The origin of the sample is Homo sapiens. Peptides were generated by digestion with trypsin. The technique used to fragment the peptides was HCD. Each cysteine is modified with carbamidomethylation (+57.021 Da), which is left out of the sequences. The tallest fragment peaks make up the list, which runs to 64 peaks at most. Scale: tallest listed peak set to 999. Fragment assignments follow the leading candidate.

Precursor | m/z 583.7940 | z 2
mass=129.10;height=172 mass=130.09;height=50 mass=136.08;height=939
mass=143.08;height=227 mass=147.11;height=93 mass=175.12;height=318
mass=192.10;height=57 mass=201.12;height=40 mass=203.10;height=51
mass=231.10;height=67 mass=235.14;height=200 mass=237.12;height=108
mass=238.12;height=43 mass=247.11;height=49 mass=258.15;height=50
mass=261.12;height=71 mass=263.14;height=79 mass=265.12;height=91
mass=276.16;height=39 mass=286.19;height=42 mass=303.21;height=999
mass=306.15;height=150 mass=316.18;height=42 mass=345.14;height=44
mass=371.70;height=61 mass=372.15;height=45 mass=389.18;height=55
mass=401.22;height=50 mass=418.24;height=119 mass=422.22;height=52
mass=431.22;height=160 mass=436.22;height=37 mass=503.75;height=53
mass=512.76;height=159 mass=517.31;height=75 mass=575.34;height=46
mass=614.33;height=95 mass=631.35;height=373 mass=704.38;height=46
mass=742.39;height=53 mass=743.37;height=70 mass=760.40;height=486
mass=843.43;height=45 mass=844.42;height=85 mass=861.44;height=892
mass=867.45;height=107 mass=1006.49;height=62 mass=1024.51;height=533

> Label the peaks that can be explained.
- y1, 175.12
- y2, 303.21
- y3, 418.24
- y4, 517.31
- y5, 631.35
- y5++, 316.18
- y6, 760.40
- y7, 861.44
- y7++, 431.22
- y8, 1024.51
- y8++, 512.76
- b1, 143.08
- b2, 306.15
- y2-NH3, 286.19
- y3-NH3, 401.22
- y5-NH3, 614.33
- y6-H2O, 742.39
- y6-NH3, 743.37
- y6-H2O++, 371.70
- y7-H2O, 843.43
- y7-NH3, 844.42
- y7-H2O++, 422.22
- y8-H2O, 1006.49
- y8-H2O++, 503.75
- b3-H2O, 389.18
- int TE-CO, 203.10
- int TE, 231.10
- int YT-CO, 237.12
- int YT-H2O, 247.11
- int YT, 265.12
- int TEN, 345.14
- Imm-Y, 136.08

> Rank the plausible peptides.
(carb)-VYTENVDKR (prob. 0.99)